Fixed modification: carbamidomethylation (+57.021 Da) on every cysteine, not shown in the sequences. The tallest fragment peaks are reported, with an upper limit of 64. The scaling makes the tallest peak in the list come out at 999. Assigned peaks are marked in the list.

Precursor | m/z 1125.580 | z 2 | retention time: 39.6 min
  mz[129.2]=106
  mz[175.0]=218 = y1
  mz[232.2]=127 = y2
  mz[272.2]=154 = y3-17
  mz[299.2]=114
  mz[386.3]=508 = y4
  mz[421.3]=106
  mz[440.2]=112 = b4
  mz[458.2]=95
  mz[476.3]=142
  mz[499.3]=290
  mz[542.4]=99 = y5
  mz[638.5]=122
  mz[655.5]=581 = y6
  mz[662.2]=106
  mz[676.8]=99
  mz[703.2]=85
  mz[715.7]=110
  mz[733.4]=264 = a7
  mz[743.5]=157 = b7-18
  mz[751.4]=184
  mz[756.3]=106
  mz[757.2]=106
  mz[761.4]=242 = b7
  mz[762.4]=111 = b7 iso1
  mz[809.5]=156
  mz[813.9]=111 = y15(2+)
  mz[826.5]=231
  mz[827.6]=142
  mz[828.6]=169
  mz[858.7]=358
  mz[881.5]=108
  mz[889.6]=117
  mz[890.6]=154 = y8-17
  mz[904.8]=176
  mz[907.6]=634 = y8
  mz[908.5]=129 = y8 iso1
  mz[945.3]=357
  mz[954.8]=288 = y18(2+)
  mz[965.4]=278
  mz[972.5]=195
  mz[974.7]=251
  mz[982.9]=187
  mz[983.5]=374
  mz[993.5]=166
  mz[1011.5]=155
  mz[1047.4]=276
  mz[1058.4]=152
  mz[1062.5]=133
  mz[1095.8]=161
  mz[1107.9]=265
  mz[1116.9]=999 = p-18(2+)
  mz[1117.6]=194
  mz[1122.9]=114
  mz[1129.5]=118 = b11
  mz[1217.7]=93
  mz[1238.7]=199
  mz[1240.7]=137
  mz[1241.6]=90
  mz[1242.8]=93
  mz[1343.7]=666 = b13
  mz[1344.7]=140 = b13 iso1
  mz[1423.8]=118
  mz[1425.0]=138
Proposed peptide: VWGPPSHPATVVDHDLRPGGR
Match confidence: 0.99
Other possibilities: none
Modifications: none
Theoretical neutral mass: 2249.1454 Da
Matched intensity: 44%
Bond coverage: 11 of 20
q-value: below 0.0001
From protein: Activator of Hsp90 ATPase homologue 1/2-like C-terminal domain-containing protein (MSMEG_6760, A0R731)
Residues: 41-61
Order not shown by the fragments: V1-G3, P5-S6, P8-V11, V12-D13, H14-D15, P18-G19

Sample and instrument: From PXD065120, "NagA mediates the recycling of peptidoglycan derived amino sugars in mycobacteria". Organism: Mycolicibacterium smegmatis. Conditions of this sample: material: whole cells; medium: Middlebrook 7H9; time: mid-exponential phase (OD600 0.8); genotype: nagA deletion mutant. Proteolysis: trypsin. Instrument: Orbitrap Fusion. The fragment scans are low resolution (about ±0.5 m/z).